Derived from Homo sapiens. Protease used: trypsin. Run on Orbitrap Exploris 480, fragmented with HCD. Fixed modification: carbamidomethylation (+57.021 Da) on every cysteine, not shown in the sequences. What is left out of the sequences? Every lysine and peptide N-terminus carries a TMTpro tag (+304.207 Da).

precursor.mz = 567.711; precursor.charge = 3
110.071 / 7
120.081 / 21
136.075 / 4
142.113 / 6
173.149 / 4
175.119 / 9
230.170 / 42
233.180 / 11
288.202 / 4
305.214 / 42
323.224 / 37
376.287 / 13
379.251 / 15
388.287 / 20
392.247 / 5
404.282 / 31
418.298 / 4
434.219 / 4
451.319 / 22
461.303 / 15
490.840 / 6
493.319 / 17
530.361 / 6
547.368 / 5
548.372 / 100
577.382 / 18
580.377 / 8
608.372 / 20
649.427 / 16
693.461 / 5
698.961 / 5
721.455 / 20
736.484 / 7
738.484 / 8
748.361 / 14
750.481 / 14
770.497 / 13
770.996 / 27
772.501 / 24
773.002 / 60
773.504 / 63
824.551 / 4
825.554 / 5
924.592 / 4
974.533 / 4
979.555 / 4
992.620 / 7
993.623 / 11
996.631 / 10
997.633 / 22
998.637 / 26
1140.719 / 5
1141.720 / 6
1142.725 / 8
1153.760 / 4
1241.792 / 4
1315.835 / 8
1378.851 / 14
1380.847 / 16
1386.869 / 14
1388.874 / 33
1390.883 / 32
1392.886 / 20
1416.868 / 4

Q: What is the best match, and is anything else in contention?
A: VGFLKPK - 0.99

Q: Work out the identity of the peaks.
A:
120.081,immonium F
305.214,tag ion
376.287,a1
404.282,b1
451.319,y1
461.303,b2
490.840,y3^2
530.361,y2-H2O
548.372,y2
577.382,b5^2
580.377,a3
608.372,b3
649.427,y6^2
693.461,a4
721.455,b4
750.481,GFLK internal
1153.760,b5

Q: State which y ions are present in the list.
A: y1, y2, y3 and y6.

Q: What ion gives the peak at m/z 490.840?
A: You are looking at y3^2 at m/z 490.840, which corresponds to the last 3 residues (KPK), charge 2+.